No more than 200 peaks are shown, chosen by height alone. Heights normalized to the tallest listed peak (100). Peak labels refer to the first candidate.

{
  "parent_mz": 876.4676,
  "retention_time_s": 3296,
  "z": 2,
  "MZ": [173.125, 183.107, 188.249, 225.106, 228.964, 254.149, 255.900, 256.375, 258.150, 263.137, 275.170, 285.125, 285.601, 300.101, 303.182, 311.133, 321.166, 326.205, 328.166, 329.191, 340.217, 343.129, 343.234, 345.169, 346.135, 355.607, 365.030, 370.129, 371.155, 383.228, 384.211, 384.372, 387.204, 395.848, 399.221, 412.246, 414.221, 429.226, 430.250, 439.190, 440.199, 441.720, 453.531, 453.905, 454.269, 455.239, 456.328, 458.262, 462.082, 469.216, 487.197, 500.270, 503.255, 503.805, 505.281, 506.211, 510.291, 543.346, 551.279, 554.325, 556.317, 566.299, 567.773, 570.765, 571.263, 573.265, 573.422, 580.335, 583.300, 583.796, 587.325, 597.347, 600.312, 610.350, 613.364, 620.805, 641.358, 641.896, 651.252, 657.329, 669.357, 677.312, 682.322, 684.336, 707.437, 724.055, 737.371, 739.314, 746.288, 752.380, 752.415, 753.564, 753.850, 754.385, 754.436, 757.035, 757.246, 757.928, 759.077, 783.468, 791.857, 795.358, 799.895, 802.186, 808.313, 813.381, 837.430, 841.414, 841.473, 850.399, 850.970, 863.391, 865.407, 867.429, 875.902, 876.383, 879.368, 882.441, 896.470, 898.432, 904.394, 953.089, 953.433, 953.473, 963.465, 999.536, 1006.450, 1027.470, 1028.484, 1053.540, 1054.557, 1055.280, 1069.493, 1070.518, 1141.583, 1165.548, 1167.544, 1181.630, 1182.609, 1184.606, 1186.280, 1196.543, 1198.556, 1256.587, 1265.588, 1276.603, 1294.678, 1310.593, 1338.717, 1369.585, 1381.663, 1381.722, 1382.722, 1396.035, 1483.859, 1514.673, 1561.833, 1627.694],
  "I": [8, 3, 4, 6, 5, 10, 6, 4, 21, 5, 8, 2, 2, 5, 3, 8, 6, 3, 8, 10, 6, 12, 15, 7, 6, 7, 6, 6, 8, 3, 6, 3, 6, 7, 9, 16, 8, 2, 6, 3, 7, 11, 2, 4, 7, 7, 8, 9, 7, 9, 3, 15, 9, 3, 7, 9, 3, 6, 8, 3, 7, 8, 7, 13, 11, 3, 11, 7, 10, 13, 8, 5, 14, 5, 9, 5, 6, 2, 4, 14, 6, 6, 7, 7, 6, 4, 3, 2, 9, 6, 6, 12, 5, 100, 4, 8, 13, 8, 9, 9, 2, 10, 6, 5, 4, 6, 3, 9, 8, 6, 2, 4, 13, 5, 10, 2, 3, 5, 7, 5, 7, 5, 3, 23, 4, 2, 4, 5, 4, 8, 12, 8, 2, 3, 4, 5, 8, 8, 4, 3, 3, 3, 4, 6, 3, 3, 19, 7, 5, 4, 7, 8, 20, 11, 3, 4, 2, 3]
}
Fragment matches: 173.125 is a2; 254.149 is b3-H2O; 329.191 is y3; 441.720 is y9^2+; 458.262 is b5; 503.255 is y5; 600.312 is y6; 657.329 is y7; 737.371 is y8-NH3; 754.385 is y8; 865.407 is y9-NH3; 882.441 is y9; 953.473 is y10; 1294.678 is y13; 1381.722 is y14
Sequence: ISAVSLEVAQPGPSSGPR
Estimated probability: 99%
Chemical formula: C75H126N22O26
Calculated monoisotopic mass: 1750.9214 Da
Error: -0.4 ppm

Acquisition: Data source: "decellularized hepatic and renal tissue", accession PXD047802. Origin (species): Mus musculus. The study characterizes the extracellular matrix proteome (matrisome) of mouse liver and kidney scaffolds produced by whole-organ perfusion decellularization. Decellularized liver and kidney scaffolds were analyzed by label-free shotgun proteomics to compare tissue-specific matrisome composition. Proteolysis: trypsin. The instrument was impact II.